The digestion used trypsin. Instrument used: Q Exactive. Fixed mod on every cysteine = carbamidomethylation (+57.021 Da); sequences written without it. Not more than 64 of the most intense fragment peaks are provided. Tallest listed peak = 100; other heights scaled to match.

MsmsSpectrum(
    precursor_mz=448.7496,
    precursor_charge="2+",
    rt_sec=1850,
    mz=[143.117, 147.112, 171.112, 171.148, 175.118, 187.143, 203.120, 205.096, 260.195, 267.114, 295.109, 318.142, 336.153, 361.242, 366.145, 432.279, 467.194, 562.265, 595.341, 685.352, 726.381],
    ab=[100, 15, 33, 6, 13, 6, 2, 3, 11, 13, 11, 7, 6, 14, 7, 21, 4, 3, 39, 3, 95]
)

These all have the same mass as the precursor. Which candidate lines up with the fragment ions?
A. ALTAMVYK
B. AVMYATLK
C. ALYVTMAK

B fits best. Number of matched b and y ions: 1 for A, 7 for B and 1 for C.

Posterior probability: 0.99
What each peak is: 143.12 [a2], 147.11 [y1], 171.11 [b2], 260.20 [y2], 267.11 [MY-CO internal], 295.11 [MY internal], 318.14 [YAT-H2O internal], 336.15 [YAT internal], 361.24 [y3], 366.15 [MYA internal], 432.28 [y4], 467.19 [MYAT internal], 595.34 [y5], 726.38 [y6]